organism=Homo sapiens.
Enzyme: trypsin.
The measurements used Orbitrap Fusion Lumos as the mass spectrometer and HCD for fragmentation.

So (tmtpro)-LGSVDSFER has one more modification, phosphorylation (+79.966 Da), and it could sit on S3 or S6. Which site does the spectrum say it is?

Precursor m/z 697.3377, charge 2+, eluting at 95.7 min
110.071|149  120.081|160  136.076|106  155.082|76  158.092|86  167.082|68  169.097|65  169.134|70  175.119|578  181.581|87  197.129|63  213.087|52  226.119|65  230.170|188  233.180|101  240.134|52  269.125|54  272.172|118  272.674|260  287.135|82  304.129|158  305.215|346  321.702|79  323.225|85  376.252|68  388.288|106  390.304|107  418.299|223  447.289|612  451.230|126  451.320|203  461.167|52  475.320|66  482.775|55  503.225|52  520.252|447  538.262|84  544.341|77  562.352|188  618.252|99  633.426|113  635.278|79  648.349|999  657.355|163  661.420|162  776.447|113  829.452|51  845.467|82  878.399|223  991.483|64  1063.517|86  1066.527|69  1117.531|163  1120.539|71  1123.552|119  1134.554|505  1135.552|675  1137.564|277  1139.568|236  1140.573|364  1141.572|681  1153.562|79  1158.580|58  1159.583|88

Supporting ion data: b3 at 562.352, b4 at 661.420 and b5 at 776.447. Fit: S6, not S3. Result: site S6, (tmtpro)-LGSVDS(ph)FER.

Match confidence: 99%
Matched peaks: 120.081 imm(F) | 158.092 y1-NH3 | 175.119 y1 | 287.135 y2-NH3 | 305.215 tag ion | 390.304 a1 | 418.299 b1 | 451.230 y3 | 475.320 b2 | 520.252 y4-H3PO4 | 544.341 b3-H2O | 562.352 b3 | 633.426 a4 | 635.278 y5-H3PO4 | 648.349 parent-H3PO4^2 | 661.420 b4 | 776.447 b5 | 845.467 b6-H3PO4 | 878.399 y8-H3PO4